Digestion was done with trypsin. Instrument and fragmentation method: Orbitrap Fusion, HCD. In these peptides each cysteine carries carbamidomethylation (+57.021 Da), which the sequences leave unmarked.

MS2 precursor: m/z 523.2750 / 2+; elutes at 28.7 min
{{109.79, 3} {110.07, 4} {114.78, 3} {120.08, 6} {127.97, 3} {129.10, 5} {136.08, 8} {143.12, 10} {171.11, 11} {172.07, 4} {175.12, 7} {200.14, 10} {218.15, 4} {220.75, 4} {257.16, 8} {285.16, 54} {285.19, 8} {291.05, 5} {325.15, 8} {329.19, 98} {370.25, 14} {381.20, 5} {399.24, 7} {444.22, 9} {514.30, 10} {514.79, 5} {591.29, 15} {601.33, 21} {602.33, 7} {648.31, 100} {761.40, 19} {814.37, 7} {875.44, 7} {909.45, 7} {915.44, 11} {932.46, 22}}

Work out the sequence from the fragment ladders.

The precursor is at m/z 523.2750, its charge is 2+, and its neutral mass is 1044.535 Da.

y-ion ladder, read starting at the C-terminus, from H2O plus a proton (19.018):
y1 175.12: +156.10 = R
y3 329.19: +154.07 = a gap consistent with G + P
y4 444.22: +115.03 = D
y5 591.29: +147.07 = F
y6 648.31: +57.02 = G
y7 761.40: +113.09 = L/I
y8 875.44: +114.04 = N
y9 932.46: +57.02 = G
What is left from the last y ion to MH+: 113.08 = L/I

In the b series, reading runs from the N-terminus and begins at a proton (1.007):
b2 171.11: +170.10 = a gap consistent with A + V, or G + L/I
b3 285.16: +114.05 = N
b? 602.33: +317.17 = a gap, left open

Partial sequence: LGNLGFD[154.07 Da]R. Any L could be I.

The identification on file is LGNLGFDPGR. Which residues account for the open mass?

154.07 Da is PG, whose residues add up to 154.074.
The peptide's calculated mass is 1044.535 Da.

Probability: 99%
Assigned peaks: imm(F) 120.08; a2 143.12; b2 171.11; int GN 172.07; y1 175.12; a3 257.16; b3 285.16; y3 329.19; y7++ 381.20; y4 444.22; y5 591.29; b6 602.33; y6 648.31; y7 761.40; y8 875.44; y9-NH3 915.44; y9 932.46